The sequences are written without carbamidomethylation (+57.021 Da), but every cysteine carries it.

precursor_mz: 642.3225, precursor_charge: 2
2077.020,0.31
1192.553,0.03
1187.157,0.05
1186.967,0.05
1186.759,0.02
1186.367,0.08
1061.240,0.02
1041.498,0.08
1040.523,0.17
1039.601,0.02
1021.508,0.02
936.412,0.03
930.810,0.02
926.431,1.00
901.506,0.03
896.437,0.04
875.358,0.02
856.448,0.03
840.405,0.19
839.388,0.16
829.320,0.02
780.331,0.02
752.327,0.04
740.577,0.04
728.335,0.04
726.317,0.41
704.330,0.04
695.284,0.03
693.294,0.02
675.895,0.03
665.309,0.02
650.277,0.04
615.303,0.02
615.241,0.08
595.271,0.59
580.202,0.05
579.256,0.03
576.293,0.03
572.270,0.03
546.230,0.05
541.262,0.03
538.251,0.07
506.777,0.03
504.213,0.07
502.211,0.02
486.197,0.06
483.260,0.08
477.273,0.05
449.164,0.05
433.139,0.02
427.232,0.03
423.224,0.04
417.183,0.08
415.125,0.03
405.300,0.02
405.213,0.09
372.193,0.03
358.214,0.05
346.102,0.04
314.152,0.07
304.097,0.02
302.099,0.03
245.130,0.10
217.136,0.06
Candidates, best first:
- LMLSLMGDEFK (confident, 99%)
Formula: C57H94N12O17S2; Monoisotopic mass: 1282.6301 Da; Backbone bonds with an ion: 7 of 10; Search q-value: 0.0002; Source protein: Cholesteryl ester transfer protein (CETP, P11597); Location: 300-310; Precursor neutral mass: 1282.630 Da
Matched peaks: 217.136 -> a2; 245.130 -> b2; 302.099 -> GDE internal; 304.097 -> MGD internal; 358.214 -> b3; 405.213 -> y3-18; 417.183 -> LMGD internal; 423.224 -> y3; 427.232 -> b4-18; 433.139 -> MGDE internal; 449.164 -> GDEF internal; 538.251 -> y4; 595.271 -> y5; 726.317 -> y6; 839.388 -> y7; 926.431 -> y8; 1021.508 -> y9-18

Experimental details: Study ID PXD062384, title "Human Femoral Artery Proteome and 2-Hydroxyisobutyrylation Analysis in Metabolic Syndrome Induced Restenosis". organism=Homo sapiens. Digestion: trypsin. Instrument = timsTOF Pro. Charge deconvolution was applied to those fragments whose charge was readable.